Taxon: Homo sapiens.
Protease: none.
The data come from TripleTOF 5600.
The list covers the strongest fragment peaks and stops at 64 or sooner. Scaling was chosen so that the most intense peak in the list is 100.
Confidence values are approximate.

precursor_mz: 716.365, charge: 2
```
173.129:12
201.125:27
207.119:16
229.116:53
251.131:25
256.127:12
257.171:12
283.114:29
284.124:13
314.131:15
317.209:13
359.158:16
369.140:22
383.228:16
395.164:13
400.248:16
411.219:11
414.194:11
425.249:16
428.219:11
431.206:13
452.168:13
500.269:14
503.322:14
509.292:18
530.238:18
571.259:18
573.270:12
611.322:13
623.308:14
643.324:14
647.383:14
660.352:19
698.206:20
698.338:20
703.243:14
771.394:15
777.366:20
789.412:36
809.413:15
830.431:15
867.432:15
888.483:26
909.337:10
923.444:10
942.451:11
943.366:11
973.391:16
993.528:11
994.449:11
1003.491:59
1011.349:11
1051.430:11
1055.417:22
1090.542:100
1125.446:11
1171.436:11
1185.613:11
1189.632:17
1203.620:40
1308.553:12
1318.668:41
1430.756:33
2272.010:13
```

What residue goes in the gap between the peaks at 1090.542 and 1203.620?
Spacing 113.078 -> leucine or isoleucine (L/I), residue mass 113.084.

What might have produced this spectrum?
IDLSDVELDDLGK
Match confidence: confident

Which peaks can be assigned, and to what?
317.209: y3
660.352: y6
789.412: y7
888.483: y8
1003.491: y9
1090.542: y10
1203.620: y11
1318.668: y12
229.116: b2
643.324: b6
530.238: y5-17
771.394: y7-18
1185.613: y11-18
411.219: b4-18
867.432: b8-18
201.125: a2

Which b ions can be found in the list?
b2 and b6.